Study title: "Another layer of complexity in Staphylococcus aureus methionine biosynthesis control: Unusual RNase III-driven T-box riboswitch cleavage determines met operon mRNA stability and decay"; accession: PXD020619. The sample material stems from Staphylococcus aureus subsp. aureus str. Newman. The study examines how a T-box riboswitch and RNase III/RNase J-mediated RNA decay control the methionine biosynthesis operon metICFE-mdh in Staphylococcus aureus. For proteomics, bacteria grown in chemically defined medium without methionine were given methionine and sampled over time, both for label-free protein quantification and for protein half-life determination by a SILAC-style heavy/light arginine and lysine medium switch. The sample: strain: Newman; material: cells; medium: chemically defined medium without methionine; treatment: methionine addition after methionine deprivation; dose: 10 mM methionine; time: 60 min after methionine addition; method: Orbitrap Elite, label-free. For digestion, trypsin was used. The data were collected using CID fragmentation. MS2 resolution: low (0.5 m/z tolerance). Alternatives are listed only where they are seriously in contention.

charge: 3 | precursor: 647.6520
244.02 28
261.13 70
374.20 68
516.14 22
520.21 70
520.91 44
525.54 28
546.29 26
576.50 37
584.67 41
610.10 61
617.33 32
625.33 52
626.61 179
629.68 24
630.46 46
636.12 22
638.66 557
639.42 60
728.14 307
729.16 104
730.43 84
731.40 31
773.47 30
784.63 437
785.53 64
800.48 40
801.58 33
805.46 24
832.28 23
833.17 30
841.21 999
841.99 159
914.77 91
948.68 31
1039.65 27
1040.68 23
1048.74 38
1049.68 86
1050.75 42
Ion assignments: y8+ 1039.65 | y8++ 520.21 | y12++ 728.14 | y13++ 784.63 | y14++ 841.21 | y15++ 914.77 | b2+ 261.13 | b3+ 374.20 | b7+ 773.47 | b11++ 638.66
Peptide: LM(+15.99)ILGNDEPYNNEFKK (prob. 0.90)
PTMs: oxidation on M2
Theoretical neutral mass: 1939.9350 Da
Mass error: -0.4 ppm
Protein match: Probable quinol oxidase subunit 2 (qoxA, Q99V36)
Location: 323-338
Taxon: Staphylococcus aureus
Neutral mass: 1939.934 Da